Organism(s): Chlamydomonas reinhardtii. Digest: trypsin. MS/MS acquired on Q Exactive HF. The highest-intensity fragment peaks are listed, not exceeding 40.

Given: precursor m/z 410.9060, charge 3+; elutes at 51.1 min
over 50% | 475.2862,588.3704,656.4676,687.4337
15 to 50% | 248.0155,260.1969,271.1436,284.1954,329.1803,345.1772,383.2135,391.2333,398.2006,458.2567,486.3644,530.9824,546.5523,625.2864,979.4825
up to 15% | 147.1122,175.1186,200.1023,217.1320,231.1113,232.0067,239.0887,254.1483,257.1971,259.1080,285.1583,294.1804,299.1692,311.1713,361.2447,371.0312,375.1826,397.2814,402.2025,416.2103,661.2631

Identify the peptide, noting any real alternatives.
ASSVAQVLNTLK (99%)

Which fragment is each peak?
147.1122 [y1+], 200.1023 [int. AQ], 260.1969 [y2+], 299.1692 [int. VAQ], 311.1713 [int. LNT-H2O], 329.1803 [int. LNT], 345.1772 [b4+], 361.2447 [y3+], 398.2006 [b5-H2O+], 416.2103 [b5+], 458.2567 [y4-NH3+], 475.2862 [y4+], 588.3704 [y5+], 687.4337 [y6+]

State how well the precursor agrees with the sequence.
The theoretical value, m/z 410.9066, yields a relative error of -1.4 ppm.